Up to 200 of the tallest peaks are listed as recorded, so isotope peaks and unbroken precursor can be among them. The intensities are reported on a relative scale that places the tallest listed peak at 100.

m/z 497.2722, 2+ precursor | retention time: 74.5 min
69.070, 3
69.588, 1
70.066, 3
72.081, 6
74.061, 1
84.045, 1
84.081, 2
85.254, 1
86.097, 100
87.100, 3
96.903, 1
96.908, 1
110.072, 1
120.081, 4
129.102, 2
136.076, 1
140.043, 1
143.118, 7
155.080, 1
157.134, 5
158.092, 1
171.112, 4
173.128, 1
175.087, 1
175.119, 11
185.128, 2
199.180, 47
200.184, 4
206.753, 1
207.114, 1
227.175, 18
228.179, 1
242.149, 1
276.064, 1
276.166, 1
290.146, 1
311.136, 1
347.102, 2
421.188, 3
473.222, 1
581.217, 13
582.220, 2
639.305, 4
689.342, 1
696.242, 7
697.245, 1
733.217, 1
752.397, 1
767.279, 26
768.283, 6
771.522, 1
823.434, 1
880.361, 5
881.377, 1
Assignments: immonium V (72.081) | immonium T (74.061) | immonium E-H2O (84.045) | immonium L/I (86.097) | immonium L/I iso1 (87.100) | immonium Y (136.076) | a2+ (143.118) | internal AI-CO (157.134) | y1-NH3+ (158.092) | b2+ (171.112) | y1+ (175.119) | internal AI (185.128) | b3+ (242.149) | y2+ (276.166) | y5+ (639.305) | y6+ (752.397) | y7+ (823.434)
Possible sequences: {"AVAIAYETR": "65%", "AVALAYETR": "30%"}
Likely interfering peptide: ILADC[+57.0215]MDR (2+, m/z 497.23): b2+ (227.175) | y2+ (290.146) | y3+ (421.188) | y4+ (581.217) | y5+ (696.242) | y6+ (767.279) | y7+ (880.361)

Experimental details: Sample conditions: organism: cyanobacterial consortium (Candidatus Phormidium alkaliphilum with heterotrophic bacteria); material: cell pellet; treatment: 13C-bicarbonate (2% 13C); setting: stirred photobioreactor, 16:8 h light:dark. Protein digestion was performed with trypsin. The instrument in this experiment was Q Exactive; ions were fragmented by HCD.